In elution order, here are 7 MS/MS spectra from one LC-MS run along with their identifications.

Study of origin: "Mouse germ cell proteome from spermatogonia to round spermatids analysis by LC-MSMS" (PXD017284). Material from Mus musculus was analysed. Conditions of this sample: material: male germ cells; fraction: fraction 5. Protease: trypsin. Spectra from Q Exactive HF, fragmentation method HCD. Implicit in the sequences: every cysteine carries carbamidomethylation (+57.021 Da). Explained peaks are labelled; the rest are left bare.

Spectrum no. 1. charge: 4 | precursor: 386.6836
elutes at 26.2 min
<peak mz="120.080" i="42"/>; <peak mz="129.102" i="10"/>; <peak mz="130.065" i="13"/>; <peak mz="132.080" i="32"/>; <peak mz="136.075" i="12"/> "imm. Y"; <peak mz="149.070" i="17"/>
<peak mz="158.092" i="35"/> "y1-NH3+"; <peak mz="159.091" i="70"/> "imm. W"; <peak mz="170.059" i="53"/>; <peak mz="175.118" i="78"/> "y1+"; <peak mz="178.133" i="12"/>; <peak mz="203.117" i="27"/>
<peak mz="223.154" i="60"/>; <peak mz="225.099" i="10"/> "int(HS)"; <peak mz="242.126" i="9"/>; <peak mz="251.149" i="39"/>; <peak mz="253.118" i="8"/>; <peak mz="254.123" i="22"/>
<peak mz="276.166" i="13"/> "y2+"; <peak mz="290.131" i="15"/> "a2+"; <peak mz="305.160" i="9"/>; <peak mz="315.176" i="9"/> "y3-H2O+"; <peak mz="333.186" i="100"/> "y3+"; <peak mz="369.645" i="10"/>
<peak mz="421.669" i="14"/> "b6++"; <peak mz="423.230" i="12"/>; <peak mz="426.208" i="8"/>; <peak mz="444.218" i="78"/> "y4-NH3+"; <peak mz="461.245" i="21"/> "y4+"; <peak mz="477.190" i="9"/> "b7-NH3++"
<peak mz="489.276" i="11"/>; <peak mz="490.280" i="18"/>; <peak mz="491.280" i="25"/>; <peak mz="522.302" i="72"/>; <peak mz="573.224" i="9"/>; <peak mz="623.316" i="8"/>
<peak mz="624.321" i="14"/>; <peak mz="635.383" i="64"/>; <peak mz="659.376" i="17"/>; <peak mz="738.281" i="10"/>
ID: WMYHHSQLQGTR, highly likely, 90%
Source protein: Aflatoxin B1 aldehyde reductase member 2 (Akr7a2, Q8CG76)

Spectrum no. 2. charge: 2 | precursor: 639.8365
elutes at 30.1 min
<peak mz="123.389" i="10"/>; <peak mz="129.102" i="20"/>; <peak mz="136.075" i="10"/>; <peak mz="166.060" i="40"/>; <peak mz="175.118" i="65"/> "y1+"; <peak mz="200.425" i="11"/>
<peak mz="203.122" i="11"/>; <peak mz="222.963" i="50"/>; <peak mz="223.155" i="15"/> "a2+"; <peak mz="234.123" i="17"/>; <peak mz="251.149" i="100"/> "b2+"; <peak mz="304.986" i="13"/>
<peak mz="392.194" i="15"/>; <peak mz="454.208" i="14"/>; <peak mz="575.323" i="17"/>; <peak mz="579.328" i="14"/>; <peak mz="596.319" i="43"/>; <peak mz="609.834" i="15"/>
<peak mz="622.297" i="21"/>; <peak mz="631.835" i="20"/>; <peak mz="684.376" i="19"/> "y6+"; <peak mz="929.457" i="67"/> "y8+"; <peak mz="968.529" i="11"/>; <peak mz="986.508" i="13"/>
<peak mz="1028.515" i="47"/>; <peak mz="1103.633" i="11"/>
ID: LHVNMGTTLHR, highly likely, 90%
Source protein: Protein virilizer homolog (Virma, A2AIV2)

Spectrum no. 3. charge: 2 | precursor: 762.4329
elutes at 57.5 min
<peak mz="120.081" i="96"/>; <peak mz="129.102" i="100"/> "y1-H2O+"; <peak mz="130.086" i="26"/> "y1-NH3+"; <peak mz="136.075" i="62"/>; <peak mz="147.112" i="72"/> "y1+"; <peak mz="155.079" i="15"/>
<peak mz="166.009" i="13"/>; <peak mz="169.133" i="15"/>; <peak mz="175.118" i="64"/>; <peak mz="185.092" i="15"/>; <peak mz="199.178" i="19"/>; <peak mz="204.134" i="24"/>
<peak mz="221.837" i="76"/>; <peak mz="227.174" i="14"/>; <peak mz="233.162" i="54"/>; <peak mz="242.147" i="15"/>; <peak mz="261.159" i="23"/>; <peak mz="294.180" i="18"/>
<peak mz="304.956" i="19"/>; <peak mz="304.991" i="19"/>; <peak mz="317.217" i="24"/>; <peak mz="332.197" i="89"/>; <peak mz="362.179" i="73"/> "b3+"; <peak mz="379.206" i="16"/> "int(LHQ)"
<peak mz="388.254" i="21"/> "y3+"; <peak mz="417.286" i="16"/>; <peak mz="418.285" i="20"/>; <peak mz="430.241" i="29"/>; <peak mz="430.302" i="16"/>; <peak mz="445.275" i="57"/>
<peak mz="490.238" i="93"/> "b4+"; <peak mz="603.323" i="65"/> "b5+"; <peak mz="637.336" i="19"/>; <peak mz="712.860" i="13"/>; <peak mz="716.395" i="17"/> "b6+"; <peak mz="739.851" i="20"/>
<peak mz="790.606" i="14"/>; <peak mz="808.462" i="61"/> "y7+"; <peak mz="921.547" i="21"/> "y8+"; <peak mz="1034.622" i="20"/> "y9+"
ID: [Gln->pyro-Glu]-QLHQLLPSHVLQK, almost certain, 99%
Source protein: Poly(A) polymerase alpha (Papola, Q61183)

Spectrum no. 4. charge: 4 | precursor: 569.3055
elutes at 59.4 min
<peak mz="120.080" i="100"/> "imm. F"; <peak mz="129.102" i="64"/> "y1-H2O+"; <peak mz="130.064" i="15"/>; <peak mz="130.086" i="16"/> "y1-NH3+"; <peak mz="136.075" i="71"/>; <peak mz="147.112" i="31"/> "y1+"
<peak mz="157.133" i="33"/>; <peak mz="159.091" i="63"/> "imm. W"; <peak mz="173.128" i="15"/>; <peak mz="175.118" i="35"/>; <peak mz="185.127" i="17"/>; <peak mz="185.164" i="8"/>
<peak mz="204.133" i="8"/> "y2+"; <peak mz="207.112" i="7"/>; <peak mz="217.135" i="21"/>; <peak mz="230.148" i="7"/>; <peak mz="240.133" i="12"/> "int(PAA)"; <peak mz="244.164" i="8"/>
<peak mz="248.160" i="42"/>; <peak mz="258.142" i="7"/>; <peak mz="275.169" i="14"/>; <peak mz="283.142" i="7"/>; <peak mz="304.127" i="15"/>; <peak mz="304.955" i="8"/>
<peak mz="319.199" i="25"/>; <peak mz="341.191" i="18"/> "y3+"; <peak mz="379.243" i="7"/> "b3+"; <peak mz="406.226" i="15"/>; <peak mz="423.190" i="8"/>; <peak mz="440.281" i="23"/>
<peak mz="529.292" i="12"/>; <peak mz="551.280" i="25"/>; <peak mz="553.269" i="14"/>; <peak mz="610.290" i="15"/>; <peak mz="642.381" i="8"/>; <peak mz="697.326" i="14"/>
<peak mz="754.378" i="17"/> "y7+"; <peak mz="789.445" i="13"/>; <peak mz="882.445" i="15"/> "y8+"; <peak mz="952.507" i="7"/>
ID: KLHPAAFQSLWLQDAQVHGK, highly likely, 90%
Source protein: Endonuclease 8-like 2 (Neil2, Q6R2P8)
Probable co-eluting peptide: ALYFISPTPK, charge 2, m/z 568.82; its peaks: 185.13 b2+, 244.16 y2+, 529.29 y5+, 642.38 y6+, 789.45 y7+, 952.51 y8+

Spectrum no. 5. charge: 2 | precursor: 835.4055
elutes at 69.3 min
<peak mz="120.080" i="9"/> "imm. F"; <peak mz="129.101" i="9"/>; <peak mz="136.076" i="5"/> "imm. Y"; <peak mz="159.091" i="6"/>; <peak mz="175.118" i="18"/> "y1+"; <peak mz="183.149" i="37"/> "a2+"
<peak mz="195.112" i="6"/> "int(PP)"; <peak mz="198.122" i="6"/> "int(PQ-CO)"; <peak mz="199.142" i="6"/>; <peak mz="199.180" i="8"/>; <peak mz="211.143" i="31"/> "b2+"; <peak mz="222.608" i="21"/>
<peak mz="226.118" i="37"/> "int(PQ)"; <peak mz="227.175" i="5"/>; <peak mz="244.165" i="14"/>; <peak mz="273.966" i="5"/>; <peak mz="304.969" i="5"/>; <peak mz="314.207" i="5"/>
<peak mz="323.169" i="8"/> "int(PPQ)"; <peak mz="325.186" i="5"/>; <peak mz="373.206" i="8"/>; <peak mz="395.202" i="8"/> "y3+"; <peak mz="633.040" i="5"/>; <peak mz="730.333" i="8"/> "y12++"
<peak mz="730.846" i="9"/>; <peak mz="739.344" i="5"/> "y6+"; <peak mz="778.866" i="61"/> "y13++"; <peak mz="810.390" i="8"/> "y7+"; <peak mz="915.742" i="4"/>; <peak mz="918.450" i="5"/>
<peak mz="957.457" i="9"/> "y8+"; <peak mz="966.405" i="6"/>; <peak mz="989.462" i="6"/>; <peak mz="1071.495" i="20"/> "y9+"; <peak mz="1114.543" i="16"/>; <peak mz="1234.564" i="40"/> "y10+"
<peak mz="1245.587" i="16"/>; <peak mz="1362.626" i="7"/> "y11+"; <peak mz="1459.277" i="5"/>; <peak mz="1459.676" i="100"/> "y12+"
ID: LPPQYNFAMNVYGR, almost certain, 99%
Source protein: Nuclear pore membrane glycoprotein 210 (Nup210, Q9QY81)

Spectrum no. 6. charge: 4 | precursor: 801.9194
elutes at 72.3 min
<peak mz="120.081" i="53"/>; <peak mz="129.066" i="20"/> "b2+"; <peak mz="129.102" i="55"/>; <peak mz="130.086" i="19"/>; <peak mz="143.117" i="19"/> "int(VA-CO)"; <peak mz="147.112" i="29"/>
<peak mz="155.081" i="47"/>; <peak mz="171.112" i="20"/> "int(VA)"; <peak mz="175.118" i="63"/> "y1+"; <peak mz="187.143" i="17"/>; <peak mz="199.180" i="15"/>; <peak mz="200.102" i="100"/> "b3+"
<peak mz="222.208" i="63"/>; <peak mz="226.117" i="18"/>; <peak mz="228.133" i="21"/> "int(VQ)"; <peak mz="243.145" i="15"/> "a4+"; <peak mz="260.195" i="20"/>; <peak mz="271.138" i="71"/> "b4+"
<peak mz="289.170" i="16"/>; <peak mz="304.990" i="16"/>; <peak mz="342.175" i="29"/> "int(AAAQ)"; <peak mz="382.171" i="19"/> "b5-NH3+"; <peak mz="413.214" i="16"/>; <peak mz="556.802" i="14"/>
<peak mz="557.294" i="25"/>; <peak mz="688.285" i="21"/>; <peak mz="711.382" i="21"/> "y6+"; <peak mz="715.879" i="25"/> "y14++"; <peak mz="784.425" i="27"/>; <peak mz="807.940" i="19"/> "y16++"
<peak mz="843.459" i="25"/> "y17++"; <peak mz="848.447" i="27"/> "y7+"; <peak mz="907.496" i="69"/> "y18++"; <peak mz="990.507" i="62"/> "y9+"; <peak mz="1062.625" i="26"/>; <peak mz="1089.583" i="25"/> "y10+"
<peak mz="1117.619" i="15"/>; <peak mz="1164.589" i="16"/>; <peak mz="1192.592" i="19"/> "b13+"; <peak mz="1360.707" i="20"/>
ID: GAAAQGQTHTVAVQAQALAAQAAVAAHAVQTHR, highly likely, 90%
Source protein: Phosphatidylinositol 4-kinase type 2-alpha (Pi4k2a, Q2TBE6)

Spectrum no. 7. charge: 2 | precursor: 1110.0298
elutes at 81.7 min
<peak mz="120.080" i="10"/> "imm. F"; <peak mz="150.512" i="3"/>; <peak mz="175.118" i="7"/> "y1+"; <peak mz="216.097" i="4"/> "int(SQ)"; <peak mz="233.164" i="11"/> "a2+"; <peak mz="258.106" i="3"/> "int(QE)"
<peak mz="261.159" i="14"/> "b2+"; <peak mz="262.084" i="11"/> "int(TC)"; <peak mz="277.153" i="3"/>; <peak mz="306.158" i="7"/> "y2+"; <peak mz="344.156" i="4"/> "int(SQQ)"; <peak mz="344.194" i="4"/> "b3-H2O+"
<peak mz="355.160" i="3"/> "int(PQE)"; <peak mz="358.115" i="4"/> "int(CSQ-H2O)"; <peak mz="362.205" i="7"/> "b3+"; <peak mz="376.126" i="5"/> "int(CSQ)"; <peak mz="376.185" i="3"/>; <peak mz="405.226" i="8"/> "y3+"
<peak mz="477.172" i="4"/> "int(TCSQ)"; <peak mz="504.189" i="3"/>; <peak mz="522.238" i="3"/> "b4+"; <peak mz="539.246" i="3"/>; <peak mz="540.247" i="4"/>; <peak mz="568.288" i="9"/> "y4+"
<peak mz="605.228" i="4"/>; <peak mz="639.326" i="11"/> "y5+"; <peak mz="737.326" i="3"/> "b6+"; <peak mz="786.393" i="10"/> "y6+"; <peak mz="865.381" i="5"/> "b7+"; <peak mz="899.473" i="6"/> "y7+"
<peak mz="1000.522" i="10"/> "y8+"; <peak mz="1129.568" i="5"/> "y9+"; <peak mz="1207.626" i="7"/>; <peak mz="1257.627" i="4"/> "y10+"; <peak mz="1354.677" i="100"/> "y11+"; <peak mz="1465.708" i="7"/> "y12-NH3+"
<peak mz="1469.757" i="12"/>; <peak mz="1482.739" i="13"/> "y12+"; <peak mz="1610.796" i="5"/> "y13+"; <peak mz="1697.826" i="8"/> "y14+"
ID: FLTCSQQPQETLFAYVMR, almost certain, 99%
Source protein: PNMA family member 6E (Pnma6e, A0A140LIU8)